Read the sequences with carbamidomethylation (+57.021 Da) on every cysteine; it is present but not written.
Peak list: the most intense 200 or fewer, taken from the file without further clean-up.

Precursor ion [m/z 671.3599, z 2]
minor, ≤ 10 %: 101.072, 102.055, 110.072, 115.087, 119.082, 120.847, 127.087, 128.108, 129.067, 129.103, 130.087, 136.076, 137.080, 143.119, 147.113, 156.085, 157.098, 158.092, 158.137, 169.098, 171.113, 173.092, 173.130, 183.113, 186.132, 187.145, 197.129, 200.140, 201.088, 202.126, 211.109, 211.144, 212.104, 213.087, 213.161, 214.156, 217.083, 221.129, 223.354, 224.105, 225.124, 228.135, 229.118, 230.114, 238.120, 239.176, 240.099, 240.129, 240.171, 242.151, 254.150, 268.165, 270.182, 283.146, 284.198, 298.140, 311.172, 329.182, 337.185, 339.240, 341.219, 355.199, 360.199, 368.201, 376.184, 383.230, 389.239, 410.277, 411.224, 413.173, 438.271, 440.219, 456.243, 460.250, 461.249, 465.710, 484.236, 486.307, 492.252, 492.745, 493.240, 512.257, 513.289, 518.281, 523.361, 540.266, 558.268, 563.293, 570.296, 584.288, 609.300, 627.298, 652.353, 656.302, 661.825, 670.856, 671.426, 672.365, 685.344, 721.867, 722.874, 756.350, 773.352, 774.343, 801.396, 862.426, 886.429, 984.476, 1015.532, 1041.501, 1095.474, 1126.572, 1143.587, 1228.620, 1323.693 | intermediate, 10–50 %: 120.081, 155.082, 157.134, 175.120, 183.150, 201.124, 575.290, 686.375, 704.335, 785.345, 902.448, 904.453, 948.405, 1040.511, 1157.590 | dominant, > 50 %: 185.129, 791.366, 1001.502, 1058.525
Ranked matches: {"LAVGPLSENTGQR": 0.99}
Modified residues: none; Matched intensity: 70%; Bonds covered: 11 of 12; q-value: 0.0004; From protein: Pyruvate carboxylase (SMACR_05967, A0A8S8ZUM7); Protein positions: 1032-1044; Measured neutral mass: 1340.705 Da; Peptide ends: one end was not made by the enzyme; Order not shown by the fragments: G11-Q12
Interpreted peaks:
* 1001.50 = y_9
* 1058.53 = y_10
* 791.37 = y_7
* 185.13 = b_2
* 704.34 = y_6
* 1157.59 = y_11
* 157.13 = a_2
* 904.45 = y_8
* 575.29 = y_5
* 155.08 = int(GP)
* 201.12 = int(LS)
* 183.15 = int(PL-CO)
* 1040.51 = y_10-H2O
* 175.12 = y_1
* 268.17 = int(GPL)
* 101.07 = imm Q
* 127.09 = int(GP-CO)
* 183.11 = int(LS-H2O)
* 211.14 = int(PL)
* 461.25 = y_4
* 360.20 = y_3
* 492.25 = y_9-H2O²⁺
* 254.15 = int(VGP)
* 1041.50 = y_10-NH3
* 186.13 = b_2+i
* 341.22 = b_4
* 492.75 = y_9-NH3²⁺
* 173.13 = int(LS-CO)
* 284.20 = b_3
* 157.10 = int(VG)
* 171.11 = int(AV)
* 228.14 = int(AVG)
* 355.20 = int(GPLS)
* 143.12 = int(AV-CO)
* 773.35 = y_7-H2O
* 129.10 = int(VG-CO)
* 774.34 = y_7-NH3
* 1228.62 = y_12
* 558.27 = y_5-NH3
* 217.08 = int(SE)
* 984.48 = y_9-NH3
* 438.27 = b_5
* 102.06 = imm E
* 158.14 = a_2+i
* 158.09 = y_1-NH3
* 570.30 = y_11-H2O²⁺
* 410.28 = a_5
* 156.09 = int(GP)+i
* 202.13 = int(LS)+i

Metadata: Species sampled: Sordaria macrospora. Conditions of this sample: material: mycelium; medium: Sordaria Westergaard's medium with 50 nM biotin and 40 mg/L arginine; time: 4 days growth; treatment: biotin boost 10 µM, 30 min; extract: biotin affinity purification (Strep-Tactin). The enzyme used for digestion was trypsin. Acquisition was done on Q Exactive HF. Processing: isotope clusters collapsed and converted to charge 1; other peaks left as measured.